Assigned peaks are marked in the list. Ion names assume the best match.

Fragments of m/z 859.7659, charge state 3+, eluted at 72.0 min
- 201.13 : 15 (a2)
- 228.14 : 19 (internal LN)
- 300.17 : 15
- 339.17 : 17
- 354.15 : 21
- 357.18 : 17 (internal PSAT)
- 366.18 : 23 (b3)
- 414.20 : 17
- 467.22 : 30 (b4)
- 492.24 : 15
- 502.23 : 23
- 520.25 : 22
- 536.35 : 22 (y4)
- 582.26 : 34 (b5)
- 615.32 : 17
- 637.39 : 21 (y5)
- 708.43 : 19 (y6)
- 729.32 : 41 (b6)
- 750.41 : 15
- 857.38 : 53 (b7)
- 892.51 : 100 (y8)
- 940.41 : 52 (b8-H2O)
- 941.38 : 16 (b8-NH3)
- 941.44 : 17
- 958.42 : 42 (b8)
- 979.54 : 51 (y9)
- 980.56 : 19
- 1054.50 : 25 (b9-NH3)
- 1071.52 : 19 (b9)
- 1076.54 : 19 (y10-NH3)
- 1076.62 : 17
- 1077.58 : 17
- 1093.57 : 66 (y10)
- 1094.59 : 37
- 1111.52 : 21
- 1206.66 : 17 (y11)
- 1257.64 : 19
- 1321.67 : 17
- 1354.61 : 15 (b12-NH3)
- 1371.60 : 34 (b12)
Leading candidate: DIHTDFQTLNADINSPSATYILK
Confidence in the match: 99%
Calculated mass: 2576.2758 Da | Share of listed intensity explained: 70% | Cleavages seen: 14 of 22 | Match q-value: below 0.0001 | Neutral mass: 2576.276 Da | Residues the ladder does not order: D1-H3, N10-D12, P16-S17, Y20-K23

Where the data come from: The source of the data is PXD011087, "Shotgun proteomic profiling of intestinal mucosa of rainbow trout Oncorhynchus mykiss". Source species: Oncorhynchus mykiss. Recorded for this sample: material: posterior intestinal mucosa; treatment: Yersinia ruckeri biotype 2 (A7959-11) bath exposure; time: 3 days post exposure; extract: FASP tryptic digest. The proteins underwent trypsin digestion. Source instrument: TripleTOF 5600.